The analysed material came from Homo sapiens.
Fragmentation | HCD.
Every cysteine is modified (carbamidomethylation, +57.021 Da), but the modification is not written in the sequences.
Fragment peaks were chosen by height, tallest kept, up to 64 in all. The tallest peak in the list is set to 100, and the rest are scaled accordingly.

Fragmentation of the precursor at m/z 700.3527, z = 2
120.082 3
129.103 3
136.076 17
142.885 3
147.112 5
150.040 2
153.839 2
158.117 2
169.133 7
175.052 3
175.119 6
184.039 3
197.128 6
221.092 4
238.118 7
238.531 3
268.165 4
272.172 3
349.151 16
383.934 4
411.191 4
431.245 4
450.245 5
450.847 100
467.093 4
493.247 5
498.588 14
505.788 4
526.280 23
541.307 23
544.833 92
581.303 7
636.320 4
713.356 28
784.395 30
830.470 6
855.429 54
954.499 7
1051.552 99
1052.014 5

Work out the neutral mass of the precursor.
With 1.00728 as the proton mass, (m/z − 1.00728) × 2 = 1398.691 Da.

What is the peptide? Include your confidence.
YGQPVAAGDTPAPR (99%)

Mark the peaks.
- 136.076: imm. Y
- 169.133: internal PV-CO
- 175.119: y1
- 197.128: internal PV
- 221.092: b2
- 268.165: internal PVA
- 272.172: y2
- 349.151: b3
- 526.280: y11++
- 541.307: y5
- 581.303: y12-H2O++
- 713.356: y7
- 784.395: y8
- 855.429: y9
- 954.499: y10
- 1051.552: y11

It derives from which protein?
RRP12-like protein (RRP12, Q5JTH9), residues 697 to 710.

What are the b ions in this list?
b2 and b3.

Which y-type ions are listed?
y1, y2, y5, y7, y8, y9, y10 and y11.

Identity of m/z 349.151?
Peak at m/z 349.151, assigned b3: the first 3 residues (YGQ), charge 1+.